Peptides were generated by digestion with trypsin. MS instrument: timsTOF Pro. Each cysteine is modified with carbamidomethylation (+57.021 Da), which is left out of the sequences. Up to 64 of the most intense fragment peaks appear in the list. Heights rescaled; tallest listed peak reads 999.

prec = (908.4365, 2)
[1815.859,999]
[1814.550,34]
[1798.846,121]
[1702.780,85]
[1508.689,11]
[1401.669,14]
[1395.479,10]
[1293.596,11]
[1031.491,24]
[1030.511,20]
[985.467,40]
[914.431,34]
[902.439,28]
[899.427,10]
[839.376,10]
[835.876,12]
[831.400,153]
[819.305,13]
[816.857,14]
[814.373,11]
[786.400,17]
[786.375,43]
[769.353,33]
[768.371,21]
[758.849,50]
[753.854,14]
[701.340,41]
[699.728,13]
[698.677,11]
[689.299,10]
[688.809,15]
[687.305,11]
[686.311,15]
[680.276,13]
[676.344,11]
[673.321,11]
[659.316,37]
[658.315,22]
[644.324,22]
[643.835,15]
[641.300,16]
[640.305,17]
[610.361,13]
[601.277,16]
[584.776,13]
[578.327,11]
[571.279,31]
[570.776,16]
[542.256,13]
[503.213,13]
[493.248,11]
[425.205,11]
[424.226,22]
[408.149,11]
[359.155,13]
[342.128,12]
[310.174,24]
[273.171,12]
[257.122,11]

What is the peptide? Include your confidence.
LWDDKQQAPYFNYK
Chance of being right: 0.99

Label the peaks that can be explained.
[(310.17, "y2"), (359.16, "int(DDK)"), (424.23, "y3"), (493.25, "b8(2+)"), (571.28, "y4"), (640.31, "b5-H2O"), (641.30, "b5-NH3"), (643.84, "y10(2+)"), (658.32, "b5"), (701.34, "y11(2+)"), (753.85, "b12(2+)"), (758.85, "y12(2+)"), (768.37, "b6-H2O"), (769.35, "b6-NH3"), (786.38, "b6"), (814.37, "y6-NH3"), (831.40, "y6"), (899.43, "prec-H2O(2+)"), (902.44, "y7"), (914.43, "b7"), (985.47, "b8"), (1030.51, "y8"), (1401.67, "y11"), (1702.78, "y13"), (1815.86, "prec")]

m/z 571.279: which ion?
The peak at m/z 571.279 belongs to y4, i.e. the last 4 residues (FNYK), charge 1+.

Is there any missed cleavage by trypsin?
1 missed: after K5.

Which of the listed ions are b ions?
b5, b6, b7, b8 and b12.

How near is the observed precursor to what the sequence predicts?
The calculated m/z is 908.4387, so the error is -2.4 ppm.